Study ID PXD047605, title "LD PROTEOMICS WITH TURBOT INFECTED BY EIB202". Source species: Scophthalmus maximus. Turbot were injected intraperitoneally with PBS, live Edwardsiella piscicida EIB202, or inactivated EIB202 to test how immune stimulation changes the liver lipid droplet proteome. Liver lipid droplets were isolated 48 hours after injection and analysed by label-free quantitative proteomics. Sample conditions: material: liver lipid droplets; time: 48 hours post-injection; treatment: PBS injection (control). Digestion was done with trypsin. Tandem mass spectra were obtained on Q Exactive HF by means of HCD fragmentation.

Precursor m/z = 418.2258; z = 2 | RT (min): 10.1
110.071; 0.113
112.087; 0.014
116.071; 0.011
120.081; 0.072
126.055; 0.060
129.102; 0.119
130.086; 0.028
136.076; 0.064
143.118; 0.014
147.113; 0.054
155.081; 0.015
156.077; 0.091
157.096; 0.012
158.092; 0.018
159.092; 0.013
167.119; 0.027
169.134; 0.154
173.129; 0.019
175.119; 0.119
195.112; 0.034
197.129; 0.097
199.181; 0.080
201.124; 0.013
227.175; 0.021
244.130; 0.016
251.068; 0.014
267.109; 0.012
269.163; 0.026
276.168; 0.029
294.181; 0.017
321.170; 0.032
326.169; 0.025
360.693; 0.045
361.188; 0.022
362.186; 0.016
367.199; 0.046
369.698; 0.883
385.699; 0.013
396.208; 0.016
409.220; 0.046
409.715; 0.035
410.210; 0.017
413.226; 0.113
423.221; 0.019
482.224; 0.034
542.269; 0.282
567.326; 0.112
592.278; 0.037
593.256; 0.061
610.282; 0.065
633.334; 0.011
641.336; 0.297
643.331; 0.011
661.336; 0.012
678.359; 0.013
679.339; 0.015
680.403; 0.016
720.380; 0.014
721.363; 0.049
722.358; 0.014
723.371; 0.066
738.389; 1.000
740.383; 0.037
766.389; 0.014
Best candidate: PPVEHTR (confidence 99%)
Mods: none
Molecular formula: C36H58N12O11
Theoretical neutral mass: 834.4348 Da
Explained intensity: 72%
Cleavages seen: 6 of 6
Source protein: Ig-like domain-containing protein (A0A8D3AFN8)
Species: Scophthalmus maximus
Stretches of unproven order: none
Assigned peaks:
110.071: Imm-H
112.087: Imm-R-NH3
158.092: y1-NH3
167.119: a2
169.134: internal PV-CO
175.119: y1
195.112: b2
197.129: internal PV
267.109: internal EH
276.168: y2
294.181: b3
321.170: y5++
326.169: internal PVE
360.693: y6-H2O++
361.188: y6-NH3++
369.698: y6++
409.220: parent-H2O++
409.715: parent-NH3++
413.226: y3
423.221: b4
542.269: y4
633.334: a6
641.336: y5
661.336: b6
720.380: y6-H2O
721.363: y6-NH3
738.389: y6